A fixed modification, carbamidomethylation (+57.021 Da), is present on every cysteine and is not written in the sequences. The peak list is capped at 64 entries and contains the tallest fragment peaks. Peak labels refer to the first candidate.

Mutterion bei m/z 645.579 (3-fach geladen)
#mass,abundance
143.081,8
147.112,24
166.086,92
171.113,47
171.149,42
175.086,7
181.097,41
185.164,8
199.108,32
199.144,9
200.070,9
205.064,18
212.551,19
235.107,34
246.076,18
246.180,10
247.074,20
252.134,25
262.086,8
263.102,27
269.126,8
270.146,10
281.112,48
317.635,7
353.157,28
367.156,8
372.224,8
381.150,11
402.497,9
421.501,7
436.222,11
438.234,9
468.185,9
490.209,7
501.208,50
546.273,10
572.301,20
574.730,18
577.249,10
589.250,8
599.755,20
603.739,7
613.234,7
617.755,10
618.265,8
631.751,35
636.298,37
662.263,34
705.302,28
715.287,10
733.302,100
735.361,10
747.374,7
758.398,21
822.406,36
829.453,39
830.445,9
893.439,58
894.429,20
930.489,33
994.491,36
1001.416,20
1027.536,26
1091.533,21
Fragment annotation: y1 166.086, y2 281.112, b4 381.150, b5 468.185, b7 662.263, b8 733.302, b8++ 367.156, b12 1001.416, b12++ 501.208, b13++ 574.730, b15++ 631.751, y2-H2O 263.102, b8-H2O 715.287, a4 353.157, a8 705.302, internal GGM(ox) 262.086, internal PGGG 269.126
Peptide matches:
1) DAGHSHGAPGGGM(ox)GGM(ox)GGMDF, 55%
2) DAGHSHGAPGGGM(ox)GGMGGM(ox)DF, 30%
These differ only in where the modification sits.
Observed mass: 1933.715 Da

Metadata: The sample is from Hyphomicrobium sp. MC8b. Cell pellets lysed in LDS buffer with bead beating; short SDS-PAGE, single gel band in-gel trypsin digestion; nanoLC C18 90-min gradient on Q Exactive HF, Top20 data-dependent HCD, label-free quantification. Sample conditions: strain: MC8b; material: cells; medium: mineral minimal medium; time: exponential phase; genome: PRJEB40967. Enzyme used for proteolysis: trypsin. The instrument was Q Exactive HF.